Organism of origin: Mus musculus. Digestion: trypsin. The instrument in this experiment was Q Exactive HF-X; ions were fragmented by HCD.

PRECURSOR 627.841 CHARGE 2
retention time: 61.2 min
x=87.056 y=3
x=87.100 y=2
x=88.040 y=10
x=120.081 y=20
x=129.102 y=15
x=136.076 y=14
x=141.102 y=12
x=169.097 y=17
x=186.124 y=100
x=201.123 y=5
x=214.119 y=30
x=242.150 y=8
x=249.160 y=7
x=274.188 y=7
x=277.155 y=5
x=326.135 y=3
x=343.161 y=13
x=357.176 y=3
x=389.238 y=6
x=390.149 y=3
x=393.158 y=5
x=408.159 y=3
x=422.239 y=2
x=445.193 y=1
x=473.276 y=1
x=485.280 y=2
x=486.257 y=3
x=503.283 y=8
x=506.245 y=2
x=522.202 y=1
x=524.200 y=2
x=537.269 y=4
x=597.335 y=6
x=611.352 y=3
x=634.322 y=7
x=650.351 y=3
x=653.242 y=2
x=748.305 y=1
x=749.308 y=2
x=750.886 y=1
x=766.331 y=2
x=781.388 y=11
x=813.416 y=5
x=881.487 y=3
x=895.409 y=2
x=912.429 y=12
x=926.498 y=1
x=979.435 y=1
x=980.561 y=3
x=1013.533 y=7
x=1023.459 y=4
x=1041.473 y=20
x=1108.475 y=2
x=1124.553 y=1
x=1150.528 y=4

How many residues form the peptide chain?
Peptide length = 10 residues.

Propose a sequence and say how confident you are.
- LQSLYIDQFK [firm]

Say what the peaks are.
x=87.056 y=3 unassigned
x=87.100 y=2 unassigned
x=88.040 y=10 immonium D
x=120.081 y=20 immonium F
x=129.102 y=15 y1-H2O
x=136.076 y=14 immonium Y
x=141.102 y=12 unassigned
x=169.097 y=17 unassigned
x=186.124 y=100 unassigned
x=201.123 y=5 unassigned
x=214.119 y=30 unassigned
x=242.150 y=8 b2
x=249.160 y=7 unassigned
x=274.188 y=7 unassigned
x=277.155 y=5 y2-NH3
x=326.135 y=3 unassigned
x=343.161 y=13 unassigned
x=357.176 y=3 unassigned
x=389.238 y=6 unassigned
x=390.149 y=3 unassigned
x=393.158 y=5 unassigned
x=408.159 y=3 unassigned
x=422.239 y=2 y3
x=445.193 y=1 unassigned
x=473.276 y=1 unassigned
x=485.280 y=2 unassigned
x=486.257 y=3 unassigned
x=503.283 y=8 unassigned
x=506.245 y=2 unassigned
x=522.202 y=1 unassigned
x=524.200 y=2 unassigned
x=537.269 y=4 y4
x=597.335 y=6 unassigned
x=611.352 y=3 unassigned
x=634.322 y=7 unassigned
x=650.351 y=3 y5
x=653.242 y=2 unassigned
x=748.305 y=1 unassigned
x=749.308 y=2 unassigned
x=750.886 y=1 unassigned
x=766.331 y=2 unassigned
x=781.388 y=11 unassigned
x=813.416 y=5 y6
x=881.487 y=3 unassigned
x=895.409 y=2 unassigned
x=912.429 y=12 unassigned
x=926.498 y=1 y7
x=979.435 y=1 unassigned
x=980.561 y=3 unassigned
x=1013.533 y=7 y8
x=1023.459 y=4 unassigned
x=1041.473 y=20 unassigned
x=1108.475 y=2 unassigned
x=1124.553 y=1 y9-NH3
x=1150.528 y=4 unassigned
Probably co-isolated: NVEMFMNIEK, charge 2, m/z 627.80; its peaks: b2 214.119, b3 343.161, y3 389.238, y4 503.283, y5 634.322, y6 781.388, y7 912.429, b8 979.435, y8 1041.473, b9 1108.475